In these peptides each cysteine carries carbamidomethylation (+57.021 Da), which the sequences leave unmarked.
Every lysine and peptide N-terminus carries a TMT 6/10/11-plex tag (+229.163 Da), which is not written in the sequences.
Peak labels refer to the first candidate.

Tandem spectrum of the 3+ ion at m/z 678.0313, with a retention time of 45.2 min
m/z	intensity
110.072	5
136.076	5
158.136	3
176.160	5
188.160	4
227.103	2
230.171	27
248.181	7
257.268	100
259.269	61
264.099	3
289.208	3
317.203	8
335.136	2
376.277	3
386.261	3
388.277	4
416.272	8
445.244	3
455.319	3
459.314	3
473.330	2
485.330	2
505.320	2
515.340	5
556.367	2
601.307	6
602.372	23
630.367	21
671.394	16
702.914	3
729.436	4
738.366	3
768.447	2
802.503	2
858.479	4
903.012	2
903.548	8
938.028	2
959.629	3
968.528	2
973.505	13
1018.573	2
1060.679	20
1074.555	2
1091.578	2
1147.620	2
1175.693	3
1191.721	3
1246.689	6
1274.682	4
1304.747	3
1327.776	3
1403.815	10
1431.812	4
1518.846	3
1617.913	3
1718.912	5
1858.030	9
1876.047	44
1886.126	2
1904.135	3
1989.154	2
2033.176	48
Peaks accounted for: y5 (601.307), y6 (738.366), b3 (485.330), b4 (556.367), b5 (671.394), b6 (768.447), b8 (968.528), immonium H (110.072), intact tag (230.171)
First choice: LAAADPEAAAAIHPNNTR (high)
Theoretical neutral mass: 2031.0700 Da
Precursor mass error: +1.0 ppm
Backbone bonds with an ion: 7 of 17
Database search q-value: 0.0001
Source protein: tRNA dimethylallyltransferase (miaA, O31795)
Protein positions: 146-163

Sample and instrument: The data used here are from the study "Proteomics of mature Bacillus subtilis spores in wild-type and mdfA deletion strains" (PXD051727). The sample was prepared from Bacillus subtilis PY79. Experimental condition: strain: PY79; material: mature spores; extract: high pH reversed-phase peptide fraction; fraction: 3. The protein sample was treated with trypsin for digestion. The experiment used Orbitrap Fusion as its mass spectrometer.